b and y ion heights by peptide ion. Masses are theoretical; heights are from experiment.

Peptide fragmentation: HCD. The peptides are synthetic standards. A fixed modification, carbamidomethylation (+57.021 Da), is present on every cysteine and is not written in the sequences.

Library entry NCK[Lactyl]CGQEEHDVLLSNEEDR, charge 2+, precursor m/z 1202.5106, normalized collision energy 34
749.306 = 1000 (y6); 175.119 = 774 (y1); 975.474 = 740 (y8); 1074.543 = 675 (y9); 1189.570 = 484 (y10); 862.390 = 453 (y7); 1326.628 = 347 (y11); 662.274 = 245 (y5); 1455.671 = 224 (y12); 419.188 = 209 (y3);
1584.714 = 209 (y13)

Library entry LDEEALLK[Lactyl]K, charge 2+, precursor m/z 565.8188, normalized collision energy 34
347.229 = 1000 (y2); 229.118 = 801 (b2); 1017.546 = 737 (y8); 460.313 = 621 (y3); 644.434 = 565 (y5); 902.519 = 504 (y7); 147.113 = 475 (y1); 573.397 = 443 (y4); 773.477 = 301 (y6); 558.241 = 160 (b5);
358.161 = 148 (b3); 671.325 = 80 (b6)

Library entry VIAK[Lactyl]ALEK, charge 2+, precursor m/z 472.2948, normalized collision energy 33
731.430 = 1000 (y6); 460.277 = 246 (y4); 213.160 = 186 (b2); 844.514 = 179 (y7); 660.393 = 158 (y5); 389.239 = 149 (y3); 276.155 = 92 (y2); 147.113 = 71 (y1); 422.761 = 15 (y7++); 366.219 = 14 (y6++);
284.197 = 11 (b3); 330.700 = 9 (y5++); 484.313 = 6 (b4); 555.350 = 5 (b5)

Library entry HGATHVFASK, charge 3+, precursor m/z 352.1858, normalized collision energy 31
147.113 = 1000 (y1); 252.619 = 492 (b5++); 504.231 = 313 (b5); 452.250 = 270 (y4); 234.145 = 262 (y2); 305.182 = 157 (y3); 459.246 = 126 (y9++); 375.688 = 110 (b7++); 367.172 = 97 (b4); 551.319 = 89 (y5);
266.125 = 81 (b3); 195.088 = 72 (b2); 603.300 = 58 (b6); 454.722 = 37 (b9++); 789.425 = 16 (y7); 430.735 = 11 (y8++); 226.629 = 7 (y4++)

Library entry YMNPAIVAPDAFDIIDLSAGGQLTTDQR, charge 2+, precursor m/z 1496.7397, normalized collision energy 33
303.178 = 1000 (y2); 1246.639 = 674 (y12); 1133.555 = 415 (y11); 409.154 = 404 (b3); 577.244 = 334 (b5); 1361.666 = 331 (y13); 690.328 = 279 (b6); 975.485 = 277 (y9); 1474.750 = 201 (y14); 1046.522 = 201 (y10);
295.111 = 198 (b2); 1587.834 = 198 (y15); 620.300 = 144 (y5); 789.396 = 141 (b7); 519.252 = 135 (y4); 733.384 = 131 (y6); 1702.861 = 129 (y16); 506.207 = 128 (b4); 918.464 = 124 (y8); 175.119 = 119 (y1);
860.433 = 115 (b8); 1920.966 = 91 (y18); 861.442 = 82 (y7); 418.204 = 78 (y3); 1849.929 = 60 (y17)

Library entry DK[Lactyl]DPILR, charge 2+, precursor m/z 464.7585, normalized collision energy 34
498.340 = 1000 (y4); 613.367 = 243 (y5); 175.119 = 198 (y1); 316.150 = 105 (b2); 288.203 = 103 (y2); 431.177 = 55 (b3); 401.287 = 38 (y3); 249.674 = 33 (y4++); 813.483 = 6 (y6); 407.245 = 5 (y6++);
528.230 = 4 (b4)

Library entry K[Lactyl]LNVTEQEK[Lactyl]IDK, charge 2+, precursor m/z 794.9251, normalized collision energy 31
1062.531 = 1000 (y8); 428.250 = 771 (b3); 1275.643 = 646 (y10); 314.207 = 543 (b2); 961.484 = 293 (y7); 527.319 = 290 (b4); 1161.600 = 274 (y9); 832.441 = 217 (y6); 262.140 = 171 (y2); 575.340 = 162 (y4);
147.113 = 160 (y1); 704.383 = 160 (y5); 375.224 = 120 (y3); 1388.727 = 63 (y11); 1014.510 = 45 (b8); 664.359 = 37 (b10++); 628.366 = 33 (b5); 1214.626 = 10 (b9)

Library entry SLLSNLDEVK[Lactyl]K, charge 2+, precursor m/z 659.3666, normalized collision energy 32
147.113 = 1000 (y1); 201.123 = 633 (b2); 314.207 = 526 (b3); 1004.526 = 224 (y8); 347.229 = 221 (y2); 1117.610 = 210 (y9); 803.451 = 164 (y6); 917.494 = 154 (y7); 690.367 = 123 (y5); 446.297 = 112 (y3);
402.229 = 84 (y6++); 401.239 = 83 (b4); 559.309 = 59 (y9++); 515.282 = 44 (b5); 575.340 = 41 (y4); 743.393 = 13 (b7)

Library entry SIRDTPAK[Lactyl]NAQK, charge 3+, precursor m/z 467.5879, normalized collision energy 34
573.299 = 1000 (b5); 660.367 = 577 (y5); 460.251 = 522 (y4); 731.405 = 390 (y6); 741.389 = 328 (b7); 147.113 = 302 (y1); 472.251 = 247 (b4); 346.208 = 216 (y3); 414.732 = 190 (y7++); 335.680 = 165 (b6++);
275.171 = 125 (y2); 941.505 = 107 (b8); 828.457 = 94 (y7); 357.224 = 93 (b3); 287.153 = 73 (b5++); 563.796 = 57 (b10++); 201.123 = 43 (b2); 471.256 = 27 (b8++)

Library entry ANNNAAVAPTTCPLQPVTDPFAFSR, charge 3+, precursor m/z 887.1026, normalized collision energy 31
724.378 = 1000 (y6); 726.353 = 236 (b8); 485.210 = 162 (b5); 1136.573 = 154 (y10); 300.130 = 153 (b3); 940.452 = 150 (y8); 655.316 = 139 (b7); 414.173 = 125 (b4); 568.790 = 124 (y10++); 175.119 = 99 (y1);
262.151 = 73 (y2); 839.405 = 73 (y7); 556.247 = 64 (b6); 737.888 = 62 (y13++); 186.087 = 55 (b2); 1039.521 = 45 (y9); 627.325 = 30 (y5); 362.692 = 29 (y6++); 480.257 = 26 (y4); 1002.996 = 24 (y18++);
967.477 = 22 (y17++); 817.903 = 21 (y14++); 1185.532 = 20 (b12); 314.166 = 16 (y5++); 924.453 = 15 (b10); 632.820 = 9 (y11++); 823.406 = 7 (b9); 1180.589 = 4 (y22++); 1123.567 = 4 (y21++); 689.362 = 2 (y12++);
1474.769 = 2 (y13); 868.427 = 1 (y15++)